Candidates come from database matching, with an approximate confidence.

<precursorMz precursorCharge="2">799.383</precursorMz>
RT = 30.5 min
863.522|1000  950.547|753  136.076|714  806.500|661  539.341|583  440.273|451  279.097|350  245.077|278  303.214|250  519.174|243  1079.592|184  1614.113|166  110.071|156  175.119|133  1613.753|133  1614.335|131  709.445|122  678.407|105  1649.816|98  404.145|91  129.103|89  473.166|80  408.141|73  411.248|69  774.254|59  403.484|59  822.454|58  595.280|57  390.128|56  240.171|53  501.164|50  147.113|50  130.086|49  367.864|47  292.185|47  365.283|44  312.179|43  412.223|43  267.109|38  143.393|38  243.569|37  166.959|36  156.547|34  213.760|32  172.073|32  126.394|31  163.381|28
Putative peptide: (pyro)-QEYDESGPGIVHRK (99%)
Modified residues: cyclisation to pyroglutamate on the N-terminus
Calculated mass: 1596.7532 Da
Matched intensity: 79%
Bonds covered: 10 of 13
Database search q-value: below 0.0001
Precursor neutral mass: 1596.751 Da
Ion assignments:
863.52 → y8
950.55 → y9
136.08 → immonium Y
806.50 → y7
539.34 → y4
440.27 → y3
279.10 → YD internal
245.08 → DE internal
303.21 → y2
519.17 → b4
1079.59 → y10
110.07 → immonium H
709.45 → y6
404.15 → b3
129.10 → y1-H2O
408.14 → EYD internal
774.25 → b7-H2O
390.13 → EYD-H2O internal
501.16 → b4-H2O
147.11 → y1
130.09 → y1-NH3

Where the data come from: organism=Schistosoma mansoni. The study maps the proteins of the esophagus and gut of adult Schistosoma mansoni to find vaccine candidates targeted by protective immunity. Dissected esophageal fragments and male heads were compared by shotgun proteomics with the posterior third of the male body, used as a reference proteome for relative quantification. The sample: material: esophageal fragment; time: adult, 45 days after mouse infection. Enzyme used for proteolysis: trypsin.